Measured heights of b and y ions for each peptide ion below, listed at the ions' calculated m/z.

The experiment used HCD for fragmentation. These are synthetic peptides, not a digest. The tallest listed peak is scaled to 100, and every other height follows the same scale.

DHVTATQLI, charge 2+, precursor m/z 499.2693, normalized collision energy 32
132.102 100 y1
753.353 96 b7
352.162 85 b3
524.246 85 b5
253.093 76 b2
245.186 72 y2
625.294 70 b6
453.209 61 b4
866.437 27 b8

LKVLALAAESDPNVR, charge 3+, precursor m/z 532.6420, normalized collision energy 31
485.283 100 y4
687.342 39 y6
243.145 20 y4^2
709.497 19 b7
816.385 19 y7
638.460 14 b6
600.310 13 y5
525.376 12 b5
780.534 10 b8
887.422 10 y8
175.119 8 y1
341.255 7 b3
388.230 5 y3
242.186 4 b2
355.252 3 b7^2
454.339 3 b4
958.459 3 y9
274.187 2 y2
300.659 2 y5^2
909.577 2 b9
319.734 1 b6^2
390.771 1 b8^2

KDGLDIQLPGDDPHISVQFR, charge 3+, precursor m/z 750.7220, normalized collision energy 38
636.346 100 y5
749.430 93 y6
983.542 66 y8
443.748 34 y7^2
492.275 24 y8^2
886.489 23 y7
529.262 22 b5
175.119 17 y1
1367.670 16 y12
684.339 15 y12^2
883.488 14 b8
770.404 13 b7
244.129 12 b2
642.346 12 b6
549.314 11 y4
450.246 10 y3
414.235 6 b4
322.187 5 y2
1098.569 5 y9
301.151 4 b3
1267.616 4 b12
635.812 3 y11^2
1270.617 3 y11
607.302 1 y10^2

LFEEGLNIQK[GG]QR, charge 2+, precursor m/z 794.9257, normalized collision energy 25
900.501 100 y6
673.374 84 y4
1070.607 81 y8
664.849 62 y10^2
1199.649 47 y9
738.384 44 y11^2
261.160 43 b2
545.315 39 y3
1328.692 38 y10
303.178 29 y2
390.202 24 b3
1013.585 23 y7
600.328 22 y9^2
689.350 19 b6
916.477 19 b8
803.393 18 b7
175.119 17 y1
576.266 17 b5
519.245 15 b4
535.807 9 y8^2
1286.674 9 b10
1044.536 7 b9
1414.733 5 b11
507.296 2 y7^2

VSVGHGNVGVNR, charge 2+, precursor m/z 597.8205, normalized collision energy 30
715.385 100 y7
426.725 73 y8^2
548.286 71 y11^2
455.236 67 y9^2
504.770 57 y10^2
909.465 52 y9
187.108 27 b2
852.443 27 y8
445.252 24 y4
480.257 17 b5
658.363 17 y6
175.119 12 y1
544.320 11 y5
1008.533 9 y10
750.389 8 b8
289.162 7 y2
537.278 6 b6
651.321 6 b7
906.479 5 b10
807.411 4 b9
1095.565 4 y11
343.198 3 b4
1020.522 3 b11
388.230 2 y3

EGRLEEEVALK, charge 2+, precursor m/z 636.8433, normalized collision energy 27
1013.490 100 b9
1126.574 74 b10
147.113 72 y1
572.322 58 y10^2
260.197 55 y2
843.384 45 b7
471.730 38 b8^2
942.453 37 b8
507.249 36 b9^2
331.234 34 y3
430.302 25 y4
422.196 13 b7^2
714.342 13 b6
688.388 10 y6
559.345 9 y5
585.299 9 b5
343.172 7 b3
930.514 6 y8
563.791 4 b10^2
817.430 4 y7
456.257 2 b4
543.811 2 y9^2

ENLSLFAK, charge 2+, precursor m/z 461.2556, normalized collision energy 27
565.334 100 y5
365.218 55 y3
478.302 54 y4
218.150 37 y2
678.419 35 y6
147.113 19 y1
244.093 19 b2
339.713 6 y6^2
792.461 5 y7
357.177 2 b3

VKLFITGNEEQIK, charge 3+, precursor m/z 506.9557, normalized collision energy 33
817.405 100 y7
147.113 92 y1
517.298 80 y4
646.341 69 y5
260.197 58 y2
918.453 47 y8
488.323 46 b4
760.384 43 y6
228.171 42 b2
388.255 39 y3
601.407 37 b5
341.255 22 b3
351.731 16 b6^2
459.730 15 y8^2
380.695 8 y6^2
710.396 8 y12^2
759.476 8 b7
1031.537 7 y9
873.519 5 b8
380.242 4 b7^2
702.455 4 b6
630.335 3 b11^2
1178.605 3 y10
244.665 2 b4^2
301.207 2 b5^2
409.206 2 y7^2
516.272 2 y9^2
1259.663 2 b11
323.674 1 y5^2
566.306 1 b10^2
1002.562 1 b9
1131.604 1 b10

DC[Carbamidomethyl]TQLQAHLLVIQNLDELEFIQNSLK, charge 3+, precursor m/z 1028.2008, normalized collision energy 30
1279.646 100 b11
978.525 91 y8
1180.578 80 b10
849.483 78 y7
1335.679 70 y11
589.330 68 y5
702.414 54 y6
461.272 49 y4
1091.609 49 y9
1067.494 48 b9
1392.730 43 b12
276.065 32 b2
1220.652 32 y10
640.327 31 b11^2
954.410 31 b8
534.251 26 b9^2
590.793 26 b10^2
347.229 24 y3
618.255 20 b5
1562.806 20 y13
1448.763 19 y12
874.462 16 b15^2
147.113 15 y1
505.171 15 b4
477.709 12 b8^2
817.920 12 b14^2
1520.789 12 b13
817.351 11 b7
377.113 10 b3
260.197 8 y2
696.869 8 b12^2
996.496 7 b17^2
746.314 3 b6
760.898 3 b13^2
1690.865 3 y14
845.936 2 y14^2

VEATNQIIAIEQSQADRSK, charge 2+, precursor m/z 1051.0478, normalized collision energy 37
1232.623 100 y11
1345.707 98 y12
1458.791 41 y13
1048.502 40 y9
1161.586 37 y10
229.118 33 b2
390.246 33 y3
919.459 22 y8
643.305 20 b6
791.401 18 y7
1586.850 16 y14
147.113 13 y1
300.155 12 b3
234.145 10 y2